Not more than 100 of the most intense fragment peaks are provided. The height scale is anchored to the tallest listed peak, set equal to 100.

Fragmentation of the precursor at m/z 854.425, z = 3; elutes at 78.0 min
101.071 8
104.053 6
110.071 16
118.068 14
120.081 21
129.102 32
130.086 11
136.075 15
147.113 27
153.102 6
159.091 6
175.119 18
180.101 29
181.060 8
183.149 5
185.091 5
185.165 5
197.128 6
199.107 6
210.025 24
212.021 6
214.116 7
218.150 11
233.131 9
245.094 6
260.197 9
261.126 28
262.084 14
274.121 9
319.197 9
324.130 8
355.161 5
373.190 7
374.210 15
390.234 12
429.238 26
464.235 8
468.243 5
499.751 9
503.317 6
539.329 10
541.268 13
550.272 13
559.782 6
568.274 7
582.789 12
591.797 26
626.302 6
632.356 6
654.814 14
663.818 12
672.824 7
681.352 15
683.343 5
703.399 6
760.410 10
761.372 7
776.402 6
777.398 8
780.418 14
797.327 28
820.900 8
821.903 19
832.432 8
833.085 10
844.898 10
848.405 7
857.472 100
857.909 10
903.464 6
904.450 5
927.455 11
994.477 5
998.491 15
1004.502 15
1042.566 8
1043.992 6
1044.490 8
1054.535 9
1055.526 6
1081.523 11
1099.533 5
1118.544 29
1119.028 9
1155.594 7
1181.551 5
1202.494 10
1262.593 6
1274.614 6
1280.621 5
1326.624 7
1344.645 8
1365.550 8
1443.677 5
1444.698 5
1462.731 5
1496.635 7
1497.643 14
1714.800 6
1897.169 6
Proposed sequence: SEITHIVM[Oxidation]ATTSGVNM[Oxidation]PGAELATAK (firm)
Backbone bonds with an ion: 18 of 24
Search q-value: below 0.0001
Protein match: Chalcone synthase (AXG93_2121s1030, A0A176WB84)
Location: 138-162
Protein's organism: Marchantia polymorpha
Order taken from the database: S1-H5, T11-G13
Interpreted peaks:
m/z 147.113: y1 +K
m/z 218.150: y2 +A
m/z 319.197: y3 +T
m/z 390.234: y4 +A
m/z 503.317: y5 +L
m/z 632.356: y6 +E
m/z 703.399: y7 +A
m/z 760.410: y8 +G
m/z 857.472: y9 +P
m/z 429.238: y9^2
m/z 1004.502: y10 +M[Oxidation]
m/z 1118.544: y11 +N
m/z 559.782: y11^2
m/z 1462.731: y15
m/z 568.274: b5
m/z 681.352: b6 +I
m/z 780.418: b7 +V
m/z 927.455: b8 +M[Oxidation]
m/z 464.235: b8^2
m/z 998.491: b9 +A
m/z 499.751: b9^2
m/z 1099.533: b10 +T
m/z 550.272: b10^2
m/z 1344.645: b13 +TSG
m/z 672.824: b13^2
m/z 129.102: y1-18
m/z 130.086: y1-17
m/z 1444.698: y15-18
m/z 1081.523: b10-18
m/z 541.268: b10-18^2
m/z 591.797: b11-18^2
m/z 1326.624: b13-18
m/z 663.818: b13-18^2
m/z 833.085: precursor-64^3
m/z 848.405: precursor-18^3
m/z 214.116: internal VN
m/z 245.094: internal M[Oxidation]P
m/z 262.084: internal NM[Oxidation]
m/z 355.161: internal PGAE
m/z 468.243: internal PGAEL
m/z 104.053: M immonium
m/z 110.071: H immonium

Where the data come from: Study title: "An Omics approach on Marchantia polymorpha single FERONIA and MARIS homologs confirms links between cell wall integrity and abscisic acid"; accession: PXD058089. Taxonomy: Marchantia polymorpha. Sample conditions: run type: fraction series; material: thallus with rhizoids; pooled conditions: Tak-1, Tak-2, Mpfer-1, Mpmri-1; extract: strong cation exchange fractionation; fraction: SCX fraction 8. The protease used was trypsin. Instrument used: Q Exactive Plus. Fragmentation used: HCD.